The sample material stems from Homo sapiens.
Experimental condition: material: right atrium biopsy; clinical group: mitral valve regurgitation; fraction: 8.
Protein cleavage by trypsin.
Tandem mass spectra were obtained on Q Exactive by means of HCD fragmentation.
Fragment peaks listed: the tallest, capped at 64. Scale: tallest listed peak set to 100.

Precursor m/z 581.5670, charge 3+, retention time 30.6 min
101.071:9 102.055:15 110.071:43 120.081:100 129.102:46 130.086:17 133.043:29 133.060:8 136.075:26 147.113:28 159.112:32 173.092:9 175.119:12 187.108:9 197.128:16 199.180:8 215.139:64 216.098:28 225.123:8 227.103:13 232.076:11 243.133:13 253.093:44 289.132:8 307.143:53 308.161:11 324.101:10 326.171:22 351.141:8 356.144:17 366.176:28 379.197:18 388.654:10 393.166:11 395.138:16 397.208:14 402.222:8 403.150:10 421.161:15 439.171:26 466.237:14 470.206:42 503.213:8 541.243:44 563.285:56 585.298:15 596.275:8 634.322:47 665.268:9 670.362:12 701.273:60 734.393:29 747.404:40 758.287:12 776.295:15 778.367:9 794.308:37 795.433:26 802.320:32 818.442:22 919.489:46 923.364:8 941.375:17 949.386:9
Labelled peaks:
y1 +K	147.113
y2 +C[Carbamidomethyl]	307.143
y3 +Y	470.206
y4 +A	541.243
y5 +C[Carbamidomethyl]	701.273
y5(2+)	351.141
y6 +T	802.320
y7 +F	949.386
b3 +S[Formyl]WH	439.171
b5 +PE	665.268
b6 +E	794.308
b7 +F	941.375
y1-H2O	129.102
y1-NH3	130.086
y2-H2O	289.132
b3-H2O	421.161
b6-H2O	776.295
b6-H2O(2+)	388.654
b7-H2O	923.364
int. PE	227.103
int. C[Carbamidomethyl]A	232.076
int. YC[Carbamidomethyl]	324.101
int. PEE	356.144
int. C[Carbamidomethyl]AY	395.138
int. PEEF	503.213
imm E	102.055
imm H	110.071
imm F	120.081
imm C(cam)	133.043
imm Y	136.075
Plausible peptides: {"S[Formyl]WHPEEFTC[Carbamidomethyl]AYC[Carbamidomethyl]K": 0.40, "[Formyl]-SWHPEEFTC[Carbamidomethyl]AYC[Carbamidomethyl]K": 0.40}
Positional isomers that this scan does not fully resolve.
From protein: LIM domain-binding protein 3 (LDB3, O75112)
Protein's organism: Homo sapiens
Observed mass: 1741.679 Da